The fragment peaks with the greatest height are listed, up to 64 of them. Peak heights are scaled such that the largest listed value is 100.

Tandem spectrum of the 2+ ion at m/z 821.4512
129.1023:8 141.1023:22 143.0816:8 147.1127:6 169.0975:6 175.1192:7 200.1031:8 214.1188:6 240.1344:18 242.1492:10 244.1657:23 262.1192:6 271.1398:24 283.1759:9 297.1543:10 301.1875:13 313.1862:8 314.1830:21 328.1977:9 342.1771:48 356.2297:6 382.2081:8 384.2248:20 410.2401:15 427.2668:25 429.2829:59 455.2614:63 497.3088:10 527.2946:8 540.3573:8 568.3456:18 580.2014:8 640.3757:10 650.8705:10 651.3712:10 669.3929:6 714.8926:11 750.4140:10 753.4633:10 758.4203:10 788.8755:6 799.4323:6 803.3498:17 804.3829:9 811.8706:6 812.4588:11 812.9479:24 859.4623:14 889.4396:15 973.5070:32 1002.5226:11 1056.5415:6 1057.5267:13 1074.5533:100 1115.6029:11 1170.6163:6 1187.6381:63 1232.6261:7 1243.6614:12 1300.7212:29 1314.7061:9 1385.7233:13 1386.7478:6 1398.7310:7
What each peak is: 147.11 y1 | 429.28 y3 | 758.42 y6 | 859.46 y7 | 973.51 y8 | 1074.55 y9 | 1187.64 y10 | 1300.72 y11 | 650.87 y11²⁺ | 714.89 y13²⁺ | 750.41 y14²⁺ | 143.08 b2 | 214.12 b3 | 271.14 b4 | 342.18 b5 | 455.26 b6 | 568.35 b7 | 669.39 b8 | 129.10 y1-H2O | 1056.54 y9-H2O | 1057.53 y9-NH3 | 1170.62 y10-NH3 | 314.18 a5 | 427.27 a6 | 200.10 int. AAG | 242.15 int. GAL | 283.18 int. PK[Carbamidomethyl] | 313.19 int. AGAL | 651.37 y11²⁺+i
Candidates: {"AAAGALITNTNSQPK[Carbamidomethyl]K": 0.75}
Precursor neutral mass: 1640.888 Da

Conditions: Sample conditions: organism: Synechococcus; treatment: cyanophage infection. The peptides come from proteins digested with trypsin. Mass spectrometer: Q Exactive. Fragmentation method: HCD.